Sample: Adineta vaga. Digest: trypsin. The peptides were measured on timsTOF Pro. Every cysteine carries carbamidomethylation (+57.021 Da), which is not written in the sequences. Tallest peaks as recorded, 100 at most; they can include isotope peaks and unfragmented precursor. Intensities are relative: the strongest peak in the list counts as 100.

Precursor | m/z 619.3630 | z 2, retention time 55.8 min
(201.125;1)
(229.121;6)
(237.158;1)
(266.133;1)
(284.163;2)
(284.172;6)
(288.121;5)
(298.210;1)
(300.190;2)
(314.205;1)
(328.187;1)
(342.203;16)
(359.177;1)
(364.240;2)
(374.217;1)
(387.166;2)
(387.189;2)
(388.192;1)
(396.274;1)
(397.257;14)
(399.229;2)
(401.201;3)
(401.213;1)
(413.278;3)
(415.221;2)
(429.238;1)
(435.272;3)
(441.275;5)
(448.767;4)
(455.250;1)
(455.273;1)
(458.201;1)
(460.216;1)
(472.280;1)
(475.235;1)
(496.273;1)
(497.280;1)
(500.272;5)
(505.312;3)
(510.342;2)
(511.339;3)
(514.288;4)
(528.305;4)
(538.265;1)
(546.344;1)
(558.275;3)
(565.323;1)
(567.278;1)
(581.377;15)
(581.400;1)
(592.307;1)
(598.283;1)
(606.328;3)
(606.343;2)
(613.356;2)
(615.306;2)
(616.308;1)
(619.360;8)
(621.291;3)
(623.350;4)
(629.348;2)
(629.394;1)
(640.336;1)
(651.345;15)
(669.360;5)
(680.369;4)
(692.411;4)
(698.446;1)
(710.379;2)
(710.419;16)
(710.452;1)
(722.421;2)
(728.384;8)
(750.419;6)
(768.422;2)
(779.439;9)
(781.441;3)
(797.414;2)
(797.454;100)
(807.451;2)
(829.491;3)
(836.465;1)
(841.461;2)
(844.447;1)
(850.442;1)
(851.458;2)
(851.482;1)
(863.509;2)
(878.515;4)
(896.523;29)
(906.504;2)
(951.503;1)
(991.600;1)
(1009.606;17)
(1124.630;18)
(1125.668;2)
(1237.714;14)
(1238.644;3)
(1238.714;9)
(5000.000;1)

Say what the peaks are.
201.13 (a2), 229.12 (b2), 284.17 (y2), 288.12 (int. SEA), 314.21 (a3), 328.19 (int. DLV), 342.20 (b3), 387.19 (int. VSEA), 388.19 (int. VSEA M+1), 397.26 (y3), 399.23 (y7^2+), 401.20 (int. SEAI), 413.28 (a4), 415.22 (int. DLVS), 429.24 (int. LVSE), 435.27 (int. AILH), 441.28 (b4), 448.77 (y8^2+), 505.31 (y9^2+), 510.34 (y4), 528.31 (b5), 581.38 (y5), 619.36 (prec^2+), 692.41 (y6-18), 710.38 (b7-18), 710.42 (y6), 728.38 (b7), 779.44 (y7-18), 797.45 (y7), 841.46 (b8), 878.52 (y8-18), 896.52 (y8), 991.60 (y9-18), 1009.61 (y9), 1124.63 (y10), 1237.71 (prec), 1238.71 (prec M+1)

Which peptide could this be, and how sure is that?
LDLVSEAILHK [0.99]

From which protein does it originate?
Eukaryotic translation initiation factor 4 gamma 2 (EDS130_LOCUS23590, A0A814U1I9, Adineta ricciae), residues 223 to 233 (other genes whose proteins hold it: 7).

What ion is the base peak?
m/z 797.454, ion y7, the last 7 residues (SEAILHK), charge 1+.

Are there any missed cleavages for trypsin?
Count: 0.